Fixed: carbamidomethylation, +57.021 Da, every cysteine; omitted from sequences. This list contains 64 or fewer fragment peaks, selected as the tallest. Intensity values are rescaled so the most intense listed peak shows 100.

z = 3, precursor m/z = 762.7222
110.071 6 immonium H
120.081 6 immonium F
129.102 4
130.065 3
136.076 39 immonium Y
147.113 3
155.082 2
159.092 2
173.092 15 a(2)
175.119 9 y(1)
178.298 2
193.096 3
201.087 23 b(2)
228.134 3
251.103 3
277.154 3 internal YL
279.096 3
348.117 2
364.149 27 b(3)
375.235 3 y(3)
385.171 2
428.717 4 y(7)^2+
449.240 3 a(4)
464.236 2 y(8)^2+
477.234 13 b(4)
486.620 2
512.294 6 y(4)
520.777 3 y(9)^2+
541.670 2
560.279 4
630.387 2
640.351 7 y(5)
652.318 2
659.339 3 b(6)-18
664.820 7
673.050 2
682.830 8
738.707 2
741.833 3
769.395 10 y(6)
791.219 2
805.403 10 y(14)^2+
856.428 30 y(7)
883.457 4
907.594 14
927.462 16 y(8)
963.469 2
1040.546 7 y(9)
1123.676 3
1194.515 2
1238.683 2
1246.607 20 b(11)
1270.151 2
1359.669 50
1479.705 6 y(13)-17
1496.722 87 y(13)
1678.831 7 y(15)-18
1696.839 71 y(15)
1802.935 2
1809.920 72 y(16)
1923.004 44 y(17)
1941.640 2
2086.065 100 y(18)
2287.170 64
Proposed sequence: AEYLLSLHGFDLASEQHTVR
Est. probability: 0.99
Mods: none; Formula: C102H156N28O32; Calculated monoisotopic mass: 2285.1440 Da; Mass error: +0.3 ppm; Matched intensity: 75%; Backbone bonds with an ion: 14 of 19; Observed mass: 2285.145 Da

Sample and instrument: enzyme=trypsin. Instrument | Orbitrap Fusion Lumos. Multiply charged fragments may be listed at their singly charged m/z, since the data were charge-deconvoluted.